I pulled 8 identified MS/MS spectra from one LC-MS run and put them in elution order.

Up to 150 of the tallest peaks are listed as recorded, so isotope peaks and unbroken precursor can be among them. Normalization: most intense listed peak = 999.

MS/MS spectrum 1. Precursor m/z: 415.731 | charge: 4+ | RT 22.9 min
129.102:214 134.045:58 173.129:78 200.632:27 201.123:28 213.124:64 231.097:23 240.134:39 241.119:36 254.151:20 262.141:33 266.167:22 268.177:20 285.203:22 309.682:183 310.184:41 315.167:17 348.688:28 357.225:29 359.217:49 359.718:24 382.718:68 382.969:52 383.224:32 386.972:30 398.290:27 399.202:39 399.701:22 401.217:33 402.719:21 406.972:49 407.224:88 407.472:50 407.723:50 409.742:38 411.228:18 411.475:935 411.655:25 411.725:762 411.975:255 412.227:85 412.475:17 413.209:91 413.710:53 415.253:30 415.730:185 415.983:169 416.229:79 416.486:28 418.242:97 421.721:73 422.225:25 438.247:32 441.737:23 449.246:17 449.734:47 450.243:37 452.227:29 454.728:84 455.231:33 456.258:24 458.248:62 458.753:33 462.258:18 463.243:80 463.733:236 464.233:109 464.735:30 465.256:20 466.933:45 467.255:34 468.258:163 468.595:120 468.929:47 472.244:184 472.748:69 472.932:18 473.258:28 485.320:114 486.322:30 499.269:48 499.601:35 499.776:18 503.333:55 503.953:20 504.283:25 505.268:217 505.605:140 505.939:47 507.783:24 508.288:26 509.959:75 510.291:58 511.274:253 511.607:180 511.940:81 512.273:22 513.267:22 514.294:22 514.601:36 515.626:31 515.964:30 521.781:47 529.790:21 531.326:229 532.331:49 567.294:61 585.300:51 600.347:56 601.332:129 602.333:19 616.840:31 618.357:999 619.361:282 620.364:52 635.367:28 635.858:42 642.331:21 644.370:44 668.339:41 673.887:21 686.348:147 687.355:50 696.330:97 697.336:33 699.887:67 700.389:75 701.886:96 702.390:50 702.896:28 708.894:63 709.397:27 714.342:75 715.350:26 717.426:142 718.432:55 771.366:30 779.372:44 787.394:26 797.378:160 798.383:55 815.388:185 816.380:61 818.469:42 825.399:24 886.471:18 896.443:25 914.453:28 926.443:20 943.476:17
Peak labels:
y1 +D	134.045
y2 +K	262.141
y3 +R	418.242
y4 +L	531.326
y4++	266.167
y5 +S	618.357
y5++	309.682
y6 +V	717.426
y6++	359.217
y7 +T	818.469
y7++	409.742
y10++ +REE	616.840
y12++ +GI	701.886
y12+++	468.258
y13+++ +E	511.274
b3 +KEG	315.167
b7++	421.721
b8 +T	943.476
b8++	472.244
b9++ +V	521.781
b12++ +SLR	699.887
b12+++	466.933
y3-NH3	401.217
y4-NH3	514.294
y5-H2O	600.347
y5-NH3	601.332
y8-H2O++	465.256
b2-H2O	240.134
b2-NH3	241.119
b6-NH3++	348.688
b7-NH3++	413.209
b8-H2O++	463.243
b8-NH3++	463.733
b9-NH3++	513.267
precursor-H2O++++	411.228
precursor-NH3++++	411.475
precursor++++	415.730
int(TV-CO)	173.129
int(TV)	201.123
int(ET)	231.097
int(RK)	285.203
int(SLR)	357.225
int(LRK)	398.290
int(EGIR)	456.258
int(SLRK)	485.320
y5++ M+1	310.184
y6++ M+1	359.718
precursor-NH3++++ M+1	411.725
precursor-NH3++++ M+2	411.975
precursor-NH3++++ M+3	412.227
b7-NH3++ M+1	413.710
precursor++++ M+1	415.983
b7++ M+1	422.225
b8-NH3++ M+1	464.233
b8-NH3++ M+2	464.735
y12+++ M+1	468.595
y12+++ M+2	468.929
b8++ M+1	472.748
int(SLRK) M+1	486.322
y13+++ M+1	511.607
y13+++ M+2	511.940
y13+++ M+3	512.273
y4 M+1	532.331
y5-NH3 M+1	602.333
y5 M+1	619.361
y5 M+2	620.364
b12++ M+1	700.389
y12++ M+1	702.390
y12++ M+2	702.896
y6 M+1	718.432
Best hit: KEGIREETVSLRKD (high, 99%)
Molecular formula: C69H122N22O25; Monoisotopic mass: 1658.8951 Da; Explained intensity: 67%; Taxon: Homo sapiens; Precursor neutral mass: 1658.895 Da

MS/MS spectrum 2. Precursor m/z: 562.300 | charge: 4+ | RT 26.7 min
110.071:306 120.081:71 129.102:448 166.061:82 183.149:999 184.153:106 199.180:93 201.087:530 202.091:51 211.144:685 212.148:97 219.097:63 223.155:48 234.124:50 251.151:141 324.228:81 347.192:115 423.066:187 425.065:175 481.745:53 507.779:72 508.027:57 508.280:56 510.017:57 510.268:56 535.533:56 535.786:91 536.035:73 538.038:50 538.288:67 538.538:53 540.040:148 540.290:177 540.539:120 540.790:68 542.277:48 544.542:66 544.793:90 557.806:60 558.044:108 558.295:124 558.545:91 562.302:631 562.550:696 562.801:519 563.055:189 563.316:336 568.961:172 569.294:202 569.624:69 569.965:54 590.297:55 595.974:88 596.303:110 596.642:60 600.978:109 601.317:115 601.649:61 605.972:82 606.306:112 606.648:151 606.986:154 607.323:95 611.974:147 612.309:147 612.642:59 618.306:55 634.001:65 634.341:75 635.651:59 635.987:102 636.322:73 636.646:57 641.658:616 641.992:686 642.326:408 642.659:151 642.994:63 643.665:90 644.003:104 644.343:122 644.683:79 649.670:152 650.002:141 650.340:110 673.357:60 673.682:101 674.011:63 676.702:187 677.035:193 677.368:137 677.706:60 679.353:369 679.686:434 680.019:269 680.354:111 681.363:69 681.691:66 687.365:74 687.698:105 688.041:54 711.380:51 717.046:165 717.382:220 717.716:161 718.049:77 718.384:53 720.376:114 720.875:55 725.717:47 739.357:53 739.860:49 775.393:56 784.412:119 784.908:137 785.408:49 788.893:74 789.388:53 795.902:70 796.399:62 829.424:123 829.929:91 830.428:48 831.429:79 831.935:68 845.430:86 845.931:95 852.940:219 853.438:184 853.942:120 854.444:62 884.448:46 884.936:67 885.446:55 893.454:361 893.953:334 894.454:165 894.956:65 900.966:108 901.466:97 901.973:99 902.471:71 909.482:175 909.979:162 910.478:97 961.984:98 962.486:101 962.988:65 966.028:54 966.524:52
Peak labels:
y2 +EA	219.097
y3 +K	347.192
y13+++	510.268
y14++ +E	829.424
y15++ +Q	893.454
y15+++	595.974
y16++ +H	961.984
y16+++	641.658
y17+++ +I	679.353
y18+++ +L	717.046
y18++++	538.038
b2 +PL	211.144
b3 +I	324.228
b15++	900.966
b15+++	600.978
b16+++ +V	634.001
b17+++ +K	676.702
y2-H2O	201.087
y15-H2O++	884.448
y15-NH3++	884.936
a2	183.149
precursor-NH3++++	558.044
precursor++++	562.302
int(IH-CO)	223.155
int(IH)	251.151
imm(H)	110.071
a2 M+1	184.153
y2-H2O M+1	202.091
b2 M+1	212.148
y18++++ M+1	538.288
y18++++ M+2	538.538
precursor-NH3++++ M+1	558.295
precursor-NH3++++ M+2	558.545
precursor++++ M+1	562.550
precursor++++ M+2	562.801
precursor++++ M+3	563.055
b15+++ M+1	601.317
b15+++ M+2	601.649
b16+++ M+1	634.341
y16+++ M+1	641.992
y16+++ M+2	642.326
y16+++ M+3	642.659
b17+++ M+1	677.035
b17+++ M+2	677.368
b17+++ M+3	677.706
y17+++ M+1	679.686
y17+++ M+2	680.019
y17+++ M+3	680.354
y18+++ M+1	717.382
y18+++ M+2	717.716
y18+++ M+3	718.049
y14++ M+1	829.929
y14++ M+2	830.428
y15-NH3++ M+1	885.446
y15++ M+1	893.953
y15++ M+2	894.454
y15++ M+3	894.956
b15++ M+1	901.466
b15++ M+2	901.973
b15++ M+3	902.471
y16++ M+1	962.486
y16++ M+2	962.988
Best hit: PLIHQEGNRLYREGHVKEA (high, 99%)
Molecular formula: C98H156N32O29; Monoisotopic mass: 2245.1716 Da; Explained intensity: 59%; Taxon: Homo sapiens; Precursor neutral mass: 2245.171 Da

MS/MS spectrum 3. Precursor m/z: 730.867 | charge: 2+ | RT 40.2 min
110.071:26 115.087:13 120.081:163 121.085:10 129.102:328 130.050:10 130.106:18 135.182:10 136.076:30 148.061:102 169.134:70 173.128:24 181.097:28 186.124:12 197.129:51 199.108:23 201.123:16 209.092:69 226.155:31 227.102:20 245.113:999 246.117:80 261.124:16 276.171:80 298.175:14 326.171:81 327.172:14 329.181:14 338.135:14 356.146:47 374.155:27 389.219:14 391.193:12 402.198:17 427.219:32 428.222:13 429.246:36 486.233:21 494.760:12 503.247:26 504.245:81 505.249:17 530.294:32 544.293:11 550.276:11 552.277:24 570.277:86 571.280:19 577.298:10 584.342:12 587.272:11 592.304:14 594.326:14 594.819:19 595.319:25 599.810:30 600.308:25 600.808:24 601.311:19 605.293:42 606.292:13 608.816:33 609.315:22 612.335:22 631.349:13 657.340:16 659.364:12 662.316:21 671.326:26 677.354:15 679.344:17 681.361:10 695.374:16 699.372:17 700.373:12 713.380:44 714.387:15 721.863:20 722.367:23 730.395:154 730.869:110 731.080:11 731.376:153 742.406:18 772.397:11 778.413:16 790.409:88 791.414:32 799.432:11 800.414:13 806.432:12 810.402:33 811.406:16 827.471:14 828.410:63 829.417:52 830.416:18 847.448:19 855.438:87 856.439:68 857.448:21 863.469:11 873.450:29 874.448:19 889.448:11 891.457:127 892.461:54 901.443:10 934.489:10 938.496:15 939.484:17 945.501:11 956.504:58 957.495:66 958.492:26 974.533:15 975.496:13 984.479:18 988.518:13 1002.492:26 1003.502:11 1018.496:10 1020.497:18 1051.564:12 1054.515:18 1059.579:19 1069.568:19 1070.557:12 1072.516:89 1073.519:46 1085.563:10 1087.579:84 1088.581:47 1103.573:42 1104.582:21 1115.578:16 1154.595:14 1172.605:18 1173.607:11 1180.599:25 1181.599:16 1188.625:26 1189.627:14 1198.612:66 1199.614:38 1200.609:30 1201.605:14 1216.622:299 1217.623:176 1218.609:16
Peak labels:
y1 +E	148.061
y2 +P	245.113
y3 +E	374.155
y5 +PV	570.277
y6 +T	671.326
y9 +TGK	957.495
y10 +D	1072.516
b2 +(+42.01)-AF	261.124
b3 +K	389.219
b4 +D	504.245
b5 +T	605.293
b6 +G	662.316
b7 +K	790.409
b8 +T	891.457
b9 +P	988.518
b9++	494.760
b10 +V	1087.579
b10++	544.293
b11 +E	1216.622
b11++	608.816
b12++ +P	657.340
y1-H2O	130.050
y2-H2O	227.102
y3-H2O	356.146
y9-H2O	939.484
y10-H2O	1054.515
b4-H2O	486.233
b7-H2O	772.397
b8-H2O	873.450
b10-H2O	1069.568
b10-NH3	1070.557
b11-H2O	1198.612
b11-H2O++	599.810
a5	577.298
a8	863.469
a10	1059.579
a11	1188.625
precursor-H2O++	721.863
precursor++	730.869
int(PV-CO)	169.134
int(TP-H2O)	181.097
int(GK)	186.124
int(PV)	197.129
int(TP)	199.108
int(FK)	276.171
int(TPV)	298.175
int(PVE)	326.171
int(KDTG)	402.198
int(TPVE)	427.219
imm(F)	120.081
imm(F) M+1	121.085
y2 M+1	246.117
int(PVE) M+1	327.172
int(TPVE) M+1	428.222
b4 M+1	505.249
y5 M+1	571.280
b11-H2O++ M+1	600.308
b11-H2O++ M+2	600.808
b11-H2O++ M+3	601.311
b5 M+1	606.292
b11++ M+1	609.315
precursor-H2O++ M+1	722.367
precursor++ M+1	731.376
b7 M+1	791.414
b8-H2O M+1	874.448
b8 M+1	892.461
y9 M+1	958.492
y10 M+1	1073.519
b10 M+1	1088.581
a11 M+1	1189.627
b11-H2O M+1	1199.614
b11-H2O M+2	1200.609
b11-H2O M+3	1201.605
b11 M+1	1217.623
Best hit: (+42.01)-AFKDTGKTPVEPE (high, 99%)
Molecular formula: C65H101N15O23; Monoisotopic mass: 1459.7195 Da; Explained intensity: 67%; Taxon: Homo sapiens; Precursor neutral mass: 1459.719 Da

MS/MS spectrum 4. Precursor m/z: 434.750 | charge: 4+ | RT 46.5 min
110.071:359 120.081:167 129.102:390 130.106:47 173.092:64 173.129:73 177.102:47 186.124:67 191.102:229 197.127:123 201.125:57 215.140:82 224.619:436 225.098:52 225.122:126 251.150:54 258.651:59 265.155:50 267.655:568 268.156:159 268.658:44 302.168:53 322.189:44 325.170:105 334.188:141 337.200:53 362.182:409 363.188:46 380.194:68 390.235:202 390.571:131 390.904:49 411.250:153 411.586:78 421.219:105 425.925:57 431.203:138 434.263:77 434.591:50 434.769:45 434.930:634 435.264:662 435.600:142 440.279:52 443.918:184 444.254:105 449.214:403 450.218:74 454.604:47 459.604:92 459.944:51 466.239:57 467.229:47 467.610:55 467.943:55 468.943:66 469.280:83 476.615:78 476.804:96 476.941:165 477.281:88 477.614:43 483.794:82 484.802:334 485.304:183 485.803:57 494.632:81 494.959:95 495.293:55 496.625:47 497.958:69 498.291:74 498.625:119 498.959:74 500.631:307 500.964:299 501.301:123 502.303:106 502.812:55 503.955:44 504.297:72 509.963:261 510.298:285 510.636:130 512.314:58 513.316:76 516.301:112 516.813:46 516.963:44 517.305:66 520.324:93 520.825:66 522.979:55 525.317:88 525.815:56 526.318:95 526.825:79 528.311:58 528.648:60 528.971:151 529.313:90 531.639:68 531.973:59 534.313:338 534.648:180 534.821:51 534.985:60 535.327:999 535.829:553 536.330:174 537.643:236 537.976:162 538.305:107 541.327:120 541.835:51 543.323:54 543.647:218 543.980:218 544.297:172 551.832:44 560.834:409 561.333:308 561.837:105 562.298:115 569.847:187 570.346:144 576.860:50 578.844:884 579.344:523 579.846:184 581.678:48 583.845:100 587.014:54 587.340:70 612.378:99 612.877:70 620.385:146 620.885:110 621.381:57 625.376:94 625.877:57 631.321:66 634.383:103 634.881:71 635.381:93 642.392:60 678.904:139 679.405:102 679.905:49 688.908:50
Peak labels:
y2 +TA	191.102
y6	642.392
y9++ +GRL	484.802
y10++ +T	535.327
y11++ +S	578.844
y13++ +SL	678.904
y14+++ +H	498.625
b3 +ELH	380.194
b4 +S	467.229
y2-H2O	173.092
y5-NH3	528.311
y6-NH3	625.376
y10-H2O++	526.318
y11-H2O++	569.847
b3-H2O	362.182
b4-H2O	449.214
b5-H2O	562.298
b6-H2O++	325.170
a2	215.140
imm(H)	110.071
b3-H2O M+1	363.188
b4-H2O M+1	450.218
y9++ M+1	485.304
y9++ M+2	485.803
y14+++ M+1	498.959
y10++ M+1	535.829
y10++ M+2	536.330
y11-H2O++ M+1	570.346
y11++ M+1	579.344
y11++ M+2	579.846
y13++ M+1	679.405
y13++ M+2	679.905
Best hit: ELHSLSTGRLPRVVTA (high, 99%)
Molecular formula: C75H130N24O23; Monoisotopic mass: 1734.9741 Da; Explained intensity: 33%; Taxon: Homo sapiens; Precursor neutral mass: 1734.971 Da

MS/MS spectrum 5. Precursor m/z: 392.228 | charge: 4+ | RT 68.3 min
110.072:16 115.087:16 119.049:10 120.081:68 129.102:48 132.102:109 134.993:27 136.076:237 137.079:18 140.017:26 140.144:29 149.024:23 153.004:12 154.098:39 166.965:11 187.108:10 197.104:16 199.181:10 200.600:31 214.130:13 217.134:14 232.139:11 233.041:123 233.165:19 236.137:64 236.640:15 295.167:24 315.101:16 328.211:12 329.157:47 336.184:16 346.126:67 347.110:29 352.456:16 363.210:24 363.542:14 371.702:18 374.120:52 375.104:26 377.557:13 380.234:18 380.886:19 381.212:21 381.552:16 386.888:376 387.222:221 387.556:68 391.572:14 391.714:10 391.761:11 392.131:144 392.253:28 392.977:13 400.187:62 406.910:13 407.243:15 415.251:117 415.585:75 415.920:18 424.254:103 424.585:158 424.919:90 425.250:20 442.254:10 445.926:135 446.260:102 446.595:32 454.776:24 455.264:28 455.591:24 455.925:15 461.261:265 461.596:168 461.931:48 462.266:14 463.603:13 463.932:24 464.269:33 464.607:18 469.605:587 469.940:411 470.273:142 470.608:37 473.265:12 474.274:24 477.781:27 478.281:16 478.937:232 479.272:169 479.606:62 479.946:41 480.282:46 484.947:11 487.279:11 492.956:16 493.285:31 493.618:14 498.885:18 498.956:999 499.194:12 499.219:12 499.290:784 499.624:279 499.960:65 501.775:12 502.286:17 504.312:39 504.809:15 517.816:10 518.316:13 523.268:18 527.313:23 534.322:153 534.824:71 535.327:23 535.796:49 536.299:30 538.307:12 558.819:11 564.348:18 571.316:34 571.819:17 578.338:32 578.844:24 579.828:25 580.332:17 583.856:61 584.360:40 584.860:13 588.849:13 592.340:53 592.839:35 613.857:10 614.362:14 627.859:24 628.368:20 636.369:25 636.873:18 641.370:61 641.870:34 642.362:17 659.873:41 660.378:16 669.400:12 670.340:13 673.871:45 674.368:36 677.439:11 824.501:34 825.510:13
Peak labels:
y1 +L	132.102
y2 +Y	295.167
y4 +RL	564.348
y5 +L	677.439
y6 +F	824.501
y8++ +SR	534.322
y9++ +V	583.856
y10++ +D	641.370
y12+++ +GR	498.956
b4++	200.600
b7++ +VSR	371.702
b9++ +FL	501.775
b10++ +R	579.828
b10+++	386.888
b11++ +L	636.369
b11+++	424.585
b12+++ +Y	478.937
b10-NH3++	571.316
b11-NH3++	627.859
int(VS)	187.108
int(GR)	214.130
int(GRD)	329.157
imm(F)	120.081
imm(Y)	136.076
imm(Y) M+1	137.079
b10+++ M+1	387.222
b10+++ M+2	387.556
b11+++ M+1	424.919
b11+++ M+2	425.250
b12+++ M+1	479.272
b12+++ M+2	479.606
y12+++ M+1	499.290
y12+++ M+2	499.624
y12+++ M+3	499.960
y8++ M+1	534.824
y8++ M+2	535.327
b10-NH3++ M+1	571.819
b10++ M+1	580.332
y9++ M+1	584.360
y9++ M+2	584.860
b11++ M+1	636.873
y10++ M+1	641.870
y6 M+1	825.510
Best hit: AGRDVSRFLRLYL (high, 99%)
Molecular formula: C71H116N22O18; Monoisotopic mass: 1564.8838 Da; Explained intensity: 51%; Taxon: Homo sapiens; Precursor neutral mass: 1564.883 Da

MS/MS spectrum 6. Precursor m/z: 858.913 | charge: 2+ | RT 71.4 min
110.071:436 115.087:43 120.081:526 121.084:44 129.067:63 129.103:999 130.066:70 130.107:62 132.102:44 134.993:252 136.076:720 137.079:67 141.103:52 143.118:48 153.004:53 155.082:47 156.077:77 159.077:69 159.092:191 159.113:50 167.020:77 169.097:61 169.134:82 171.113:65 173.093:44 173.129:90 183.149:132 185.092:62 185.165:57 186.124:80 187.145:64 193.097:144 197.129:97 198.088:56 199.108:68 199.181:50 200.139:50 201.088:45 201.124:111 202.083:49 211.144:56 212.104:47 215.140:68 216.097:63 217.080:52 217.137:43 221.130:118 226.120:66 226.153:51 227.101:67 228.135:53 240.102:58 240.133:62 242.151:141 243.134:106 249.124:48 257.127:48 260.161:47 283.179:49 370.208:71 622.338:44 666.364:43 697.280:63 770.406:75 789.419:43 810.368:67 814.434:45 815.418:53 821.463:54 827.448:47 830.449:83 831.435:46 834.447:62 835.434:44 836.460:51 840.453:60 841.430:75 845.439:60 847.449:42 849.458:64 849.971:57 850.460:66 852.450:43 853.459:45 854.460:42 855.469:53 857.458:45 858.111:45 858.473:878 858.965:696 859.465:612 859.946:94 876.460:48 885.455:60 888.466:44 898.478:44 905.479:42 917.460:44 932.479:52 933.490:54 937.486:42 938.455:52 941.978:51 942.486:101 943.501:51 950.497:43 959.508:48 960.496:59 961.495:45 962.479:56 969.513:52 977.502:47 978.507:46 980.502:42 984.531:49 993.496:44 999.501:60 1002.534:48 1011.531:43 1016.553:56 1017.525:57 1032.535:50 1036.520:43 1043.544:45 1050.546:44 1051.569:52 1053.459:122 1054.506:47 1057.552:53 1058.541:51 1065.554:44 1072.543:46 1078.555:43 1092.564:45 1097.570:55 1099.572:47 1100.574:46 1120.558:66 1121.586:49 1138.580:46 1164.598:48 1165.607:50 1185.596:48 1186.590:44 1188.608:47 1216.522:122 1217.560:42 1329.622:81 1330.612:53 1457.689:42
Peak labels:
y1 +L	132.102
y2 +Q	260.161
b2 +TN	216.097
b6	697.280
b7 +I	810.368
b9 +QD	1053.459
b10 +Y	1216.522
b11 +L	1329.622
b12 +Q	1457.689
y2-H2O	242.151
y2-NH3	243.134
y3-H2O	370.208
y8-H2O	1002.534
b2-H2O	198.088
imm(H)	110.071
imm(Y)	136.076
imm(Y) M+1	137.079
Best hit: TNHTNEIQDYLQQL (high, 99%)
Molecular formula: C73H113N21O27; Monoisotopic mass: 1715.8115 Da; Explained intensity: 17%; Taxon: Homo sapiens; Precursor neutral mass: 1715.811 Da

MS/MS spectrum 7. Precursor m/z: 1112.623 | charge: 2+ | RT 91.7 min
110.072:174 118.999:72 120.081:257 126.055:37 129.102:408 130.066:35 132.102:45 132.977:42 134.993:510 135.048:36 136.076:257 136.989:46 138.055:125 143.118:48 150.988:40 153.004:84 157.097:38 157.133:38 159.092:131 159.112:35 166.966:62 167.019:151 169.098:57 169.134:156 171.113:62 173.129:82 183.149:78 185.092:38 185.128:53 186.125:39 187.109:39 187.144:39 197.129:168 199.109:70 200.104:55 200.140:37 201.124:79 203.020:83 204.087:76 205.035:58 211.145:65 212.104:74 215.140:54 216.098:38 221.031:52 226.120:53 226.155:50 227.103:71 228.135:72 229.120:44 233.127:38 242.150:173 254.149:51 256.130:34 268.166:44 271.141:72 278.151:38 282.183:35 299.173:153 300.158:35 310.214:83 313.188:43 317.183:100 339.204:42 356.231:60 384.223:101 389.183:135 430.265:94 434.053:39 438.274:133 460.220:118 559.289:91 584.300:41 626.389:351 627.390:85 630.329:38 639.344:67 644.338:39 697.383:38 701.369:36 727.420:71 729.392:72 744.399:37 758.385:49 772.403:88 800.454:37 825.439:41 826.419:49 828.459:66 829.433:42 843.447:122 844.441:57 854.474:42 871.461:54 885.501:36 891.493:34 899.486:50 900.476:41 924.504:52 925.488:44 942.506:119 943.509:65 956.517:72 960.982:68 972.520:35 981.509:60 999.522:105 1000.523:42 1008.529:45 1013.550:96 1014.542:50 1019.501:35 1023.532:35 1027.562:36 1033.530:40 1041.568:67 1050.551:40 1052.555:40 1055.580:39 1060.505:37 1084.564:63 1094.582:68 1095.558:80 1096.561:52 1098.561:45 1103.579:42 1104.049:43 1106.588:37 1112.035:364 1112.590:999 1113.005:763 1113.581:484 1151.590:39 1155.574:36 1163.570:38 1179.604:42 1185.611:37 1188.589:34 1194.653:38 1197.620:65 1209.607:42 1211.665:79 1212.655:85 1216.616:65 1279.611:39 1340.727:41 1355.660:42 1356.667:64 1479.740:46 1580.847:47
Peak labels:
y1 +L	132.102
y3 +QG	317.183
y4 +L	430.265
y6 +PV	626.389
y9 +GTT	885.501
y10 +Q	1013.550
b2 +AL	185.128
b4 +AG	313.188
b5 +A	384.223
b7 +PY	644.338
b8 +Q	772.403
b9 +A	843.447
b10 +V	942.506
b11 +G	999.522
b13 +LV	1211.665
y2-H2O	171.113
y3-H2O	299.173
y3-NH3	300.158
b9-H2O	825.439
b9-NH3	826.419
b10-H2O	924.504
b10-NH3	925.488
b11-H2O	981.509
b12-H2O	1094.582
b13-NH3	1194.653
b17-H2O	1580.847
a2	157.133
a5	356.231
a8	744.399
int(AGA)	200.104
int(GAP)	226.120
int(AVG)	228.135
int(LAG)	242.150
int(PVL)	310.214
int(PYQ)	389.183
int(PVLQ)	438.274
int(APYQ)	460.220
int(PYQAV)	559.289
imm(Y)	136.076
y6 M+1	627.390
b10 M+1	943.509
b11 M+1	1000.523
Best hit: ALAGAPYQAVGLVQGTTPVLQGL (high, 99%)
Molecular formula: C101H166N26O30; Monoisotopic mass: 2223.2263 Da; Explained intensity: 28%; Taxon: Homo sapiens; Precursor neutral mass: 2223.231 Da

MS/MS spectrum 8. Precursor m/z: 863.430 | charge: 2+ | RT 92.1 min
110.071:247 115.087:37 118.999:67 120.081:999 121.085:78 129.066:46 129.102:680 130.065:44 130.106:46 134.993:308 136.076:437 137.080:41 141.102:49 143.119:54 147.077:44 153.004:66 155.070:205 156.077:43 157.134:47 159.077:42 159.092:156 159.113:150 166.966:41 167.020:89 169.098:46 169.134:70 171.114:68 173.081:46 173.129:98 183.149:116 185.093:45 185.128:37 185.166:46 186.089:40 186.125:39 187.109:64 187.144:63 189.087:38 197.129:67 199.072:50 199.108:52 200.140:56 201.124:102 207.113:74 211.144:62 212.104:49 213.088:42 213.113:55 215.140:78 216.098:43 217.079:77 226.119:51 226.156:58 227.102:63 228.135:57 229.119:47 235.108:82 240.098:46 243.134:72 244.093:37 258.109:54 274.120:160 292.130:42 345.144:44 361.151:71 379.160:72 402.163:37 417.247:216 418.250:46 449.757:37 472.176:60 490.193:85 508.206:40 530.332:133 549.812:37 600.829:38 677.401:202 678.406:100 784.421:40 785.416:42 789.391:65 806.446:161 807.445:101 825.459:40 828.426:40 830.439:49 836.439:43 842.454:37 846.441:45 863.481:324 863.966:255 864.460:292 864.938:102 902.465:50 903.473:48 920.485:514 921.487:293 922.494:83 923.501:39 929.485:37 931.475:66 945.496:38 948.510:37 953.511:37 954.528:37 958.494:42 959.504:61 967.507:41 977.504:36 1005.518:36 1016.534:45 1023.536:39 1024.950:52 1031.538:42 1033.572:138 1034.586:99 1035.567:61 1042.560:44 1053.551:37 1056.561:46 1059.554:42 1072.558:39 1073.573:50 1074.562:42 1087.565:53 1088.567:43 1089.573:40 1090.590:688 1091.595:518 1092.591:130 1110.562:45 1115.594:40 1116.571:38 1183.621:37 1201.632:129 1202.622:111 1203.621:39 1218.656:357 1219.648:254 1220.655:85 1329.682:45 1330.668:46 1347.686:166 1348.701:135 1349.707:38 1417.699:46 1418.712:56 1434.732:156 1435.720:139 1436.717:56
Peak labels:
y3 +REL	417.247
y4 +L	530.332
y5 +F	677.401
y6 +E	806.446
y7 +N	920.485
y8 +I	1033.572
y9 +G	1090.590
y10 +Q	1218.656
y11 +E	1347.686
y12 +S	1434.732
b3 +GSF	292.130
b4 +S	379.160
b5 +E	508.206
y2-H2O	243.134
y7-H2O	902.465
y8-NH3	1016.534
y9-NH3	1073.573
y10-NH3	1201.632
y10-H2O++	600.829
y11-H2O	1329.682
y11-NH3	1330.668
y12-NH3	1417.699
b3-H2O	274.120
b4-H2O	361.151
b5-H2O	490.193
int(GI-CO)	143.119
int(GI)	171.114
int(QG)	186.089
int(IN-CO)	200.140
int(SF-CO)	207.113
int(NE-CO)	216.098
int(IN)	228.135
int(SF)	235.108
int(EQ-H2O)	240.098
int(NE)	244.093
int(EQ)	258.109
int(SEQ)	345.144
int(SEQG)	402.163
imm(F)	120.081
imm(F) M+1	121.085
y3 M+1	418.250
y5 M+1	678.406
y6 M+1	807.445
y7-H2O M+1	903.473
y7 M+1	921.487
y7 M+2	922.494
y7 M+3	923.501
y9 M+1	1091.595
y9 M+2	1092.591
y11 M+1	1348.701
y11 M+2	1349.707
y12-NH3 M+1	1418.712
Best hit: GSFSEQGINEFLREL (high, 99%)
Molecular formula: C76H116N20O26; Monoisotopic mass: 1724.8370 Da; Explained intensity: 47%; Taxon: Homo sapiens; Precursor neutral mass: 1724.845 Da

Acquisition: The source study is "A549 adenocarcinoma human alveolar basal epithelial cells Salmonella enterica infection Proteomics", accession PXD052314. Species in the dataset: Escherichia coli and Homo sapiens. Protease treatment was omitted before the peptides were measured. Data were collected with HCD fragmentation on Orbitrap Exploris 480.